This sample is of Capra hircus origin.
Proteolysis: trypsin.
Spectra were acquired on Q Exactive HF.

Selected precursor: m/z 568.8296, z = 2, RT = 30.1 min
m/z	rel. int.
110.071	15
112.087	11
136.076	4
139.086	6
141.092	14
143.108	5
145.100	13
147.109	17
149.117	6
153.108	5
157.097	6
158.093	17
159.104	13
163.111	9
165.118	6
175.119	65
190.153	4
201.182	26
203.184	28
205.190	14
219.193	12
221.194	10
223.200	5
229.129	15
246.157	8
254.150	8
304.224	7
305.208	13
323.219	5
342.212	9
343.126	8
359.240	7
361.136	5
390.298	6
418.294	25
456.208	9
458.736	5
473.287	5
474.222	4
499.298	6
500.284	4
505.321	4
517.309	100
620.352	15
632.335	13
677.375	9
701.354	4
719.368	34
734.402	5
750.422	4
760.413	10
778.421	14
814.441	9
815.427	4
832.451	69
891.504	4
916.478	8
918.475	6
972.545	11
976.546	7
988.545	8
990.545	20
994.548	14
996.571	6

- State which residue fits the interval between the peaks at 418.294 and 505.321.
  They sit 87.027 apart, and that matches serine (S) (residue mass 87.032).

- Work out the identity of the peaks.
  112.087 → imm R-NH3
158.093 → y1-NH3
175.119 → y1
229.129 → y2-NH3
246.157 → y2
342.212 → y3-NH3
359.240 → y3
361.136 → int SDGT
390.298 → a1
418.294 → b1
499.298 → y5-H2O
500.284 → y5-NH3
505.321 → b2
517.309 → y5
620.352 → b3
632.335 → y6
677.375 → b4
701.354 → y7-H2O
719.368 → y7
760.413 → b5-H2O
778.421 → b5
891.504 → b6

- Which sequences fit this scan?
  (itraq8)-LSDGTLAR
Confidence in the match: 0.99
Lower-ranked matches: nothing close

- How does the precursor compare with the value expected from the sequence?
  Computed m/z 568.8325, giving -5.0 ppm error.